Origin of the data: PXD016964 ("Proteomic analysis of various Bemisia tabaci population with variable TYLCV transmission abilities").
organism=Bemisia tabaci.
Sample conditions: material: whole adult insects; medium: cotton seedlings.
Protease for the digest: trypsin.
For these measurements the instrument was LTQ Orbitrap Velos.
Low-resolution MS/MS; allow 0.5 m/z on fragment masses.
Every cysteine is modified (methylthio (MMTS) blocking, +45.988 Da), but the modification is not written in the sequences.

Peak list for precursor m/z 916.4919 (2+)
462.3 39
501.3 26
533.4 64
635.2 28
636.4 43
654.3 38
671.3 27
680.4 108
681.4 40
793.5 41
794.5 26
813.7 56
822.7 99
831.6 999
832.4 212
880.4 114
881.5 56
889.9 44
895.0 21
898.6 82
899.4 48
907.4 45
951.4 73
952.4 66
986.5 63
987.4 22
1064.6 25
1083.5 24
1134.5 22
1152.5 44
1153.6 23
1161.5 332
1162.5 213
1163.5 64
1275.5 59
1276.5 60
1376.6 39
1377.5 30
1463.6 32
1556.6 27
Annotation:
ion	m/z
y3	462.3
y4	533.4
b7-NH3	654.3
b7	671.3
y5	680.4
y5 M+1	681.4
y6	793.5
y6 M+1	794.5
y15-H2O^2 or y15-NH3^2	822.7
y15^2	831.6
y7	880.4
prec-H2O^2	907.4
y8	951.4
y9	1064.6
b12-H2O	1134.5
b12	1152.5
b12 M+1	1153.6
y10	1161.5
y10 M+1	1162.5
y11	1275.5
y12	1376.6
y12 M+1	1377.5
y13	1463.6
b15	1556.6
Proposed peptides:
1. GLPTSTNPIASIFAWTR: 99%
Formula: C84H130N22O24
Monoisotopic mass: 1830.9628 Da
Share of listed intensity explained: 74%
Backbone bonds with an ion: 13 of 16
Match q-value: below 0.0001
Species: Bemisia tabaci